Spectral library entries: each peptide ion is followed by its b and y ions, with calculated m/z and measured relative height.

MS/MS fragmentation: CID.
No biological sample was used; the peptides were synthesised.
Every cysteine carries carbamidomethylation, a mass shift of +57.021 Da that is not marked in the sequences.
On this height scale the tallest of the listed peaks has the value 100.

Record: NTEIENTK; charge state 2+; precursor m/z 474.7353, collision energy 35
147.113 8 y1
216.098 54 b2
246.127 13 y4++
248.160 11 y2
345.140 22 b3
362.203 12 y3
367.190 10 y6++
417.714 53 y7++
458.225 46 b4
491.246 47 y4
587.267 11 b5
604.330 80 y5
701.310 20 b6
733.373 100 y6
802.358 13 b7
834.420 4 y7

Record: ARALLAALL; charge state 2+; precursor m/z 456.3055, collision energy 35
132.102 1 y1
206.637 1 b4++
228.146 1 b2
245.186 16 y2
263.179 1 b5++
298.698 1 b6++
299.183 1 b3
316.223 4 y3
334.216 10 b7++
387.260 4 y4
390.758 100 b8++
412.267 4 b4
420.787 1 y8++
500.344 1 y5
525.351 5 b5
596.388 8 b6
613.428 1 y6
667.425 39 b7
684.465 1 y7
780.509 21 b8
840.567 1 y8

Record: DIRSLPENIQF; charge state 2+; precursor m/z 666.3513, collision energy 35
229.118 1 b2
293.171 1 b5++
294.145 14 y2
385.219 7 b3
406.219 1 b7++
407.229 3 y3
463.241 7 b8++
472.251 2 b4
519.783 56 b9++
521.272 3 y4
552.296 3 y9++
583.812 100 b10++
585.336 75 b5
608.838 4 y10++
650.314 2 y5
682.388 2 b6
747.367 57 y6
811.431 8 b7
860.451 1 y7
925.474 18 b8
947.483 5 y8
1038.558 51 b9
1103.584 1 y9
1166.616 4 b10
1216.668 1 y10